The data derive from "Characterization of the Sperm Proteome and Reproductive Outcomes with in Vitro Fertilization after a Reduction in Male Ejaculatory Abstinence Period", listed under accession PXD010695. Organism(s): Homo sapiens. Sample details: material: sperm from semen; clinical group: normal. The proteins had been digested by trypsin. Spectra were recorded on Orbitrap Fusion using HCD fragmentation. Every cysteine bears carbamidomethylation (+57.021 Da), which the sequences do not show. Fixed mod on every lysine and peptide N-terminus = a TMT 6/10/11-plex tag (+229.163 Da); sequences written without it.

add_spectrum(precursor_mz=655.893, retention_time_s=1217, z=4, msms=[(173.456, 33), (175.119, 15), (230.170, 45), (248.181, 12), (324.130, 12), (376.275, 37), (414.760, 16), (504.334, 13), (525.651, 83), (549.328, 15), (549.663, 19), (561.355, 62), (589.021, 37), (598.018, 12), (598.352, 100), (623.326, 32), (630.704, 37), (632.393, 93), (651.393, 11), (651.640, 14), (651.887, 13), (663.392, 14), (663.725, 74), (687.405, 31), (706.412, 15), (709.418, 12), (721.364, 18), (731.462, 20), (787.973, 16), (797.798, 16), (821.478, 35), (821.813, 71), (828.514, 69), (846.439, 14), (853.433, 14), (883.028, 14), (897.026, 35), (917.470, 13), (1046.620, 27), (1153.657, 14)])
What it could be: {"IESEKGKDAFPVAGQK": "99%"}
Modified residues: only the fixed ones | Formula: C107[13C]16H202N24[15N]4O33 | Share of listed intensity explained: 69% | Backbone bonds with an ion: 8 of 15 | Protein match: UV excision repair protein RAD23 homolog B (RAD23B, P54727) | Organism: Homo sapiens | Precursor neutral mass: 2619.543 Da | Order not shown by the fragments: I1-D8
Annotation: y1+ (376.275) | y2+ (504.334) | y3+ (561.355) | y4+ (632.393) | y5+ (731.462) | y6+ (828.514) | y6++ (414.760) | y8+ (1046.620) | b8++ (787.973) | b8+++ (525.651) | b9+++ (549.328) | b10++ (897.026) | b10+++ (598.352) | b11+++ (630.704) | b12+++ (663.725) | b13+++ (687.405) | b14+++ (706.412) | precursor-H2O++++ (651.393) | precursor-NH3++++ (651.640) | tag ion (230.170) | b9+++ iso1 (549.663) | precursor-NH3++++ iso1 (651.887)